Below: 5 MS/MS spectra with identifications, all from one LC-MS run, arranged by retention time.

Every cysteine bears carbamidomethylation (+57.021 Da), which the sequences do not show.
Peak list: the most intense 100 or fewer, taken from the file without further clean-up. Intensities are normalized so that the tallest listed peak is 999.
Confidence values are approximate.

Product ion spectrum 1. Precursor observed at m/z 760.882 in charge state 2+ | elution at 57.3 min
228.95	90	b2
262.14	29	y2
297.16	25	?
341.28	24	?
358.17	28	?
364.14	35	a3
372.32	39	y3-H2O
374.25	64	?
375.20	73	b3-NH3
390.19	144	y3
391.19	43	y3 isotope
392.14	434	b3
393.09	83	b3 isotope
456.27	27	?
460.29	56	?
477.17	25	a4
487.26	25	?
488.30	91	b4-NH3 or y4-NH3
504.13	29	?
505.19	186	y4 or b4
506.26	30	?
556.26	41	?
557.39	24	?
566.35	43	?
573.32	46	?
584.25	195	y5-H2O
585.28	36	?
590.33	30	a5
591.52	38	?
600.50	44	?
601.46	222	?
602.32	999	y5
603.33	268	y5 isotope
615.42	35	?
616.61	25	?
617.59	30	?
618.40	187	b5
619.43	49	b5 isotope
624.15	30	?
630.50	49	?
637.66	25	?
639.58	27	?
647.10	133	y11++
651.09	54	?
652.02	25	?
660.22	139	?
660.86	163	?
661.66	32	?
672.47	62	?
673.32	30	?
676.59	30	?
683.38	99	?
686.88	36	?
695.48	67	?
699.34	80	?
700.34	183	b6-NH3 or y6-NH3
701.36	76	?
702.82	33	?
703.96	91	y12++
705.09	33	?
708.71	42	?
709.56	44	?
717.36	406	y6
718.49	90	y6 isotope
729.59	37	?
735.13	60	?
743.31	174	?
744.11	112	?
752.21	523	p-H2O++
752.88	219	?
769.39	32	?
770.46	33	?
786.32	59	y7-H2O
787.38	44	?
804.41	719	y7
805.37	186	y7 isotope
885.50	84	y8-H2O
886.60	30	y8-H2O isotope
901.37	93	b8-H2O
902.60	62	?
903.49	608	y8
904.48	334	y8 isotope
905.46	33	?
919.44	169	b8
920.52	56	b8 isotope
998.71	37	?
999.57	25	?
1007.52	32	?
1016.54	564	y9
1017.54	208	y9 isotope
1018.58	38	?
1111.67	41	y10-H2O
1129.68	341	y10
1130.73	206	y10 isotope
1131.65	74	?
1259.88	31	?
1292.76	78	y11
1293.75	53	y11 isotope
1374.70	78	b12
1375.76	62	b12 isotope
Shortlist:
1) NNYLLVSDPDKDK: 99%

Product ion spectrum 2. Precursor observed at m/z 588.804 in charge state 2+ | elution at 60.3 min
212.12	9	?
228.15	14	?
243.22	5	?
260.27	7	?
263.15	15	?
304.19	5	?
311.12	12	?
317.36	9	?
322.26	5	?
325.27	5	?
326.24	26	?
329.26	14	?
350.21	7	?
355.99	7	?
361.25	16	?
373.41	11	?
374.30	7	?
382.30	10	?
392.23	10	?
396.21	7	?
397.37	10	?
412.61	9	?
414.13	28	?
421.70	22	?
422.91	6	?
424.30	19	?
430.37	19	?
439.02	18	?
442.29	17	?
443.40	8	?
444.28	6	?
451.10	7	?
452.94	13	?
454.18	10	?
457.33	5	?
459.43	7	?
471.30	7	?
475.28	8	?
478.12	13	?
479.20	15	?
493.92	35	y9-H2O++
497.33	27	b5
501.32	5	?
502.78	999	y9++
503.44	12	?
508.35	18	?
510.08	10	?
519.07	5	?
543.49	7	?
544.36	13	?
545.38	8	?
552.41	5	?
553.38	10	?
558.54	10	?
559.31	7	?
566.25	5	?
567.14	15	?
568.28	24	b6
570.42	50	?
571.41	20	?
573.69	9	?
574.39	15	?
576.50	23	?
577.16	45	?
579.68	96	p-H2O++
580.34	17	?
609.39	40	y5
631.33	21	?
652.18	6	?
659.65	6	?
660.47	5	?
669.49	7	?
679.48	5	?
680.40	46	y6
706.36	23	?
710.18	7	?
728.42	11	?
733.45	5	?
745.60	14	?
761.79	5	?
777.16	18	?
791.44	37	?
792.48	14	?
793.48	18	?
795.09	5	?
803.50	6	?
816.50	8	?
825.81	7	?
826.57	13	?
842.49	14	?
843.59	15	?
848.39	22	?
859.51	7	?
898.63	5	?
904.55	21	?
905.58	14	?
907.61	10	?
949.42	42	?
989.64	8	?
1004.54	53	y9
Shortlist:
1) TAPNLATFGER: 99%

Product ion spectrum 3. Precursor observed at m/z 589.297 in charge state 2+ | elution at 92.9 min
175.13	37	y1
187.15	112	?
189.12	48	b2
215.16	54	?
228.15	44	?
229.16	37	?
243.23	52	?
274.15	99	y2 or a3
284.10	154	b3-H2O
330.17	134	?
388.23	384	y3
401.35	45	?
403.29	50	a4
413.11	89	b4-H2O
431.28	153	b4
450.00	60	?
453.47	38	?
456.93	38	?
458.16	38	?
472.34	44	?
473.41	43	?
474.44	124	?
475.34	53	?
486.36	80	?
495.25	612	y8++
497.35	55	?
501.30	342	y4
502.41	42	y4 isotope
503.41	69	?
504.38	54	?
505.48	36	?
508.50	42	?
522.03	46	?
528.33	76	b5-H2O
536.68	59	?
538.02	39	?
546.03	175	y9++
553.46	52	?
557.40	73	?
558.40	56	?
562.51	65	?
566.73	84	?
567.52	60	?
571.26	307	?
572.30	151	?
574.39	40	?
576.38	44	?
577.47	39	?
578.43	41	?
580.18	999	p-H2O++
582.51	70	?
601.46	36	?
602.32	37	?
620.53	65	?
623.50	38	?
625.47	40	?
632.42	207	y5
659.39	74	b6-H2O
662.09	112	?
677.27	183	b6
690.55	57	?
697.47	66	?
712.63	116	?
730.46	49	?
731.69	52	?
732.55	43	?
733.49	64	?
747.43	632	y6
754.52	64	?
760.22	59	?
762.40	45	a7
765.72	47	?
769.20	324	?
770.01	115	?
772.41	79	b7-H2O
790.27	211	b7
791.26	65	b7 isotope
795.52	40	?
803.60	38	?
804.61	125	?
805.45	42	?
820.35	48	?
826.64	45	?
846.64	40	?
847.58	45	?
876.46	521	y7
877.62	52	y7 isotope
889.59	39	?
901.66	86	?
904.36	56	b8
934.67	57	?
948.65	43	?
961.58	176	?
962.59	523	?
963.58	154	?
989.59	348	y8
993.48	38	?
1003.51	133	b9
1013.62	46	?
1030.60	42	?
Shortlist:
1) STLEDMINVR: 99%

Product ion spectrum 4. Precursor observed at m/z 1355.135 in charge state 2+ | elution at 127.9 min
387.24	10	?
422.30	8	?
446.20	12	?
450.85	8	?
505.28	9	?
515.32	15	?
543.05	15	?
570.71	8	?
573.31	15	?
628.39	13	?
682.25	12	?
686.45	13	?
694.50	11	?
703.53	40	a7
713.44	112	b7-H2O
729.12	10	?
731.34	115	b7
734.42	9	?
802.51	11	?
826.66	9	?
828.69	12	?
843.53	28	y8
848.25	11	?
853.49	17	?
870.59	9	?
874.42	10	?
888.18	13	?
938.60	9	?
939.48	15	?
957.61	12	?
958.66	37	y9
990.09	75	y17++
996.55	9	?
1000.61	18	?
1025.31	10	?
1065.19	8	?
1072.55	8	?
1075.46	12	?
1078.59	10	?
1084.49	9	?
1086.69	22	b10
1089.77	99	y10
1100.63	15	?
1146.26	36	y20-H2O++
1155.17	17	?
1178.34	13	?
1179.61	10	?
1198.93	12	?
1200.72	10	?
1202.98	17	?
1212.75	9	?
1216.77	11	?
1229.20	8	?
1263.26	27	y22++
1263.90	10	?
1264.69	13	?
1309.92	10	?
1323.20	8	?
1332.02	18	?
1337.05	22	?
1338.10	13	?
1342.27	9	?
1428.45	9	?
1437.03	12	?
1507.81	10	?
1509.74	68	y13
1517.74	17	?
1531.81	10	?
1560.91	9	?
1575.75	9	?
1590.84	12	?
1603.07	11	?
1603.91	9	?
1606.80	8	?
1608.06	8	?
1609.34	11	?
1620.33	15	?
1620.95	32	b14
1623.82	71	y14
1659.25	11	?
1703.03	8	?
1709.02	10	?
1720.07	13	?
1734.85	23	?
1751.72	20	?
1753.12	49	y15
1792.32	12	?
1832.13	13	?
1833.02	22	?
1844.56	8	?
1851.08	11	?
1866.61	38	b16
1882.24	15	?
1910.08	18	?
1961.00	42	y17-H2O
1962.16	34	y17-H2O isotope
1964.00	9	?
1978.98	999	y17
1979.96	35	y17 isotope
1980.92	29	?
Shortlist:
1) LATDCGIPEENCFIMDNGEVLALK: 99%

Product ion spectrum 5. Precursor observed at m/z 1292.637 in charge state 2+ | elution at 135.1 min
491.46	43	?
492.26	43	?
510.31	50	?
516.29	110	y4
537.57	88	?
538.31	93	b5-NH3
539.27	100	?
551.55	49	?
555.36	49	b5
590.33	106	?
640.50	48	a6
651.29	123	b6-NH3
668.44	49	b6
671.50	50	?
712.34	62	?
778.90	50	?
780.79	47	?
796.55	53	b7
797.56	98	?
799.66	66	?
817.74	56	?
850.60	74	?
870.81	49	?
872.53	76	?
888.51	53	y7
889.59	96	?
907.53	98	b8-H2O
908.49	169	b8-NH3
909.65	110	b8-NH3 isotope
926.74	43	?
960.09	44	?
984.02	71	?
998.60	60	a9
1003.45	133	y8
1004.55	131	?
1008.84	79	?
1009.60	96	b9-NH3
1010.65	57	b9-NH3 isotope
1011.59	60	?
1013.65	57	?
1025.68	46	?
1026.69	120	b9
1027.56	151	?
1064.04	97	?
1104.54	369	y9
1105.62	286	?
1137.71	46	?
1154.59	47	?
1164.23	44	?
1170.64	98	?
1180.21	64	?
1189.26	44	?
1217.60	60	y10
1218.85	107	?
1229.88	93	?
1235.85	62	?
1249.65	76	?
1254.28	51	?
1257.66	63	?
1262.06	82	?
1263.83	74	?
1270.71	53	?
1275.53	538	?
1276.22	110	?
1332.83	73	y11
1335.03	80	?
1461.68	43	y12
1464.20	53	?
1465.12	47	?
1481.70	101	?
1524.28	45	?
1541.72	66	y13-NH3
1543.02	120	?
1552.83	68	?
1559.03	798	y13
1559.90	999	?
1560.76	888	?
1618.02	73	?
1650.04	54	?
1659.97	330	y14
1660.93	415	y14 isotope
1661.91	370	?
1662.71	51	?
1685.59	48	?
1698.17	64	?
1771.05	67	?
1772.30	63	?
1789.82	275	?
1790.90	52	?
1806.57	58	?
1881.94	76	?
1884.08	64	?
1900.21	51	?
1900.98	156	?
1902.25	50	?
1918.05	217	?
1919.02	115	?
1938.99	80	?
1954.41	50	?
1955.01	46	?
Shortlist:
1) QIAELLQETPEDITDQEDLLDR: 99%

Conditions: The sample is from Bacillus subtilis subsp. subtilis str. 168. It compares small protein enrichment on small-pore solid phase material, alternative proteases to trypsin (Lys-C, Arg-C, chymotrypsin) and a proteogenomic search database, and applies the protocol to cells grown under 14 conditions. Sample details: strain: 168 trp+; material: cells; extract: trypsin digest; method: LTQ Orbitrap Elite, CID. Proteins were proteolysed with trypsin. MS2 fragmentation method: CID. Fragment m/z values are accurate only to about 0.5.